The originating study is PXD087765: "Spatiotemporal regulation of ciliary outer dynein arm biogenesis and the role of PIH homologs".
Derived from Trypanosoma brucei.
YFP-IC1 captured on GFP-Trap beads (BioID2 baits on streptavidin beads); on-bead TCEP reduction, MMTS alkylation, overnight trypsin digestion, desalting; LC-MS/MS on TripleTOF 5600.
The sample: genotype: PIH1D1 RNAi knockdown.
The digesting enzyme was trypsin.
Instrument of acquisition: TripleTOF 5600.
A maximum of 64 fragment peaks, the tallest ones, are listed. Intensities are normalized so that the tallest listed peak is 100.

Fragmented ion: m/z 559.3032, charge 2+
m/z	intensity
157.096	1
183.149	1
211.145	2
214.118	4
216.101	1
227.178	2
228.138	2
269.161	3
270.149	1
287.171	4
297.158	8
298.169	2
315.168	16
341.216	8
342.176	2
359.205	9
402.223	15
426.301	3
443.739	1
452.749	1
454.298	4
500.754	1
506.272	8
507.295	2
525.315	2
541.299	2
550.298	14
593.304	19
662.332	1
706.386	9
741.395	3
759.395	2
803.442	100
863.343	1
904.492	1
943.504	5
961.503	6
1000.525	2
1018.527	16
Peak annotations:
ion	m/z
y3 +PSR	359.21
y4 +F	506.27
y5 +S	593.30
y5^2+	297.16
y6 +L	706.39
y7 +P	803.44
y7^2+	402.22
y8 +T	904.49
y8^2+	452.75
y9 +G	961.50
y10 +G	1018.53
b2 +VG	157.10
b3 +G	214.12
b4 +T	315.17
b6 +PL	525.32
b8 +SF	759.40
b10 +PS	943.50
y3-17	342.18
y8-18^2+	443.74
y10-18	1000.53
y10-18^2+	500.75
b6-18	507.30
b8-18	741.40
a4	287.17
precursor-18^2+	550.30
int. PL-28	183.15
int. PL	211.15
int. GGT	216.10
Ranking: {"VGGTPLSFPSR": "99%"}
Elemental formula: C50H80N14O15
Theoretical neutral mass: 1116.5928 Da
Mass error: -0.8 ppm
Backbone bonds with an ion: 9 of 10
Protein: Uncharacterized protein (Tb09.160.5150, Q38EN6)
Residues: 211-221
Protein's organism: Trypanosoma brucei
Measured neutral mass: 1116.592 Da
Residues the ladder does not order: P9-S10